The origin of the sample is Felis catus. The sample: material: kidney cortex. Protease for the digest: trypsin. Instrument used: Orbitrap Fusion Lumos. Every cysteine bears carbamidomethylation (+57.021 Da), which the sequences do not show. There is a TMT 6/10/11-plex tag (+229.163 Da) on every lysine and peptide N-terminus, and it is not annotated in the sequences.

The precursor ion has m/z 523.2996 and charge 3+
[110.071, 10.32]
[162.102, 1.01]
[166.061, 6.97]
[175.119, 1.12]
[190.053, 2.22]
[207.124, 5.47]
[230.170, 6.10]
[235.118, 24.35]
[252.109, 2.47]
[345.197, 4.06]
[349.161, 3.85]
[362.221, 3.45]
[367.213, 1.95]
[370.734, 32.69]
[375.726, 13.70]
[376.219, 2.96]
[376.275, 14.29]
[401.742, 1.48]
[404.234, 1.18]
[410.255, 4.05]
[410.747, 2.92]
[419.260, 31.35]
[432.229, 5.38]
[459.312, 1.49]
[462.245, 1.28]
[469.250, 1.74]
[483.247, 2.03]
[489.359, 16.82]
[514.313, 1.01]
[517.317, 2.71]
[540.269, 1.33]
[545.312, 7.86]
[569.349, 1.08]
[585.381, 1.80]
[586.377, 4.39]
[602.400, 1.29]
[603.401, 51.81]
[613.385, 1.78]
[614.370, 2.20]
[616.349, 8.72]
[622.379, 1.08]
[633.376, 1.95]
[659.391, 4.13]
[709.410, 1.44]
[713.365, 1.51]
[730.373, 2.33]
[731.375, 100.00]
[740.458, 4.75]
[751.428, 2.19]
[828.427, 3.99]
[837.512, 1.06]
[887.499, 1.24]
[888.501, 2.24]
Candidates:
#1 DSIADPHNLK	99%
Precursor mass error: -0.1 ppm | Cleavages seen: 9 of 9 | Precursor neutral mass: 1566.877 Da
Interpreted peaks:
[110.071, 10.32] immonium H
[162.102, 1.01] n/a
[166.061, 6.97] n/a
[175.119, 1.12] n/a
[190.053, 2.22] n/a
[207.124, 5.47] internal-PH-CO
[230.170, 6.10] cleaved tag
[235.118, 24.35] internal-PH
[252.109, 2.47] internal-HN
[345.197, 4.06] b1+
[349.161, 3.85] internal-PHN
[362.221, 3.45] y4-NH3++
[367.213, 1.95] n/a
[370.734, 32.69] y4++
[375.726, 13.70] n/a
[376.219, 2.96] n/a
[376.275, 14.29] y1+
[401.742, 1.48] n/a
[404.234, 1.18] a2+
[410.255, 4.05] n/a
[410.747, 2.92] y5-NH3++
[419.260, 31.35] y5++
[432.229, 5.38] b2+
[459.312, 1.49] n/a
[462.245, 1.28] internal-PHNL
[469.250, 1.74] n/a
[483.247, 2.03] b7++
[489.359, 16.82] y2+
[514.313, 1.01] n/a
[517.317, 2.71] a3+
[540.269, 1.33] b8++
[545.312, 7.86] b3+
[569.349, 1.08] n/a
[585.381, 1.80] n/a
[586.377, 4.39] y3-NH3+
[602.400, 1.29] n/a
[603.401, 51.81] y3+
[613.385, 1.78] n/a
[614.370, 2.20] n/a
[616.349, 8.72] b4+
[622.379, 1.08] n/a
[633.376, 1.95] n/a
[659.391, 4.13] n/a
[709.410, 1.44] n/a
[713.365, 1.51] b5-H2O+
[730.373, 2.33] n/a
[731.375, 100.00] b5+
[740.458, 4.75] y4+
[751.428, 2.19] n/a
[828.427, 3.99] b6+
[837.512, 1.06] y5+
[887.499, 1.24] n/a
[888.501, 2.24] n/a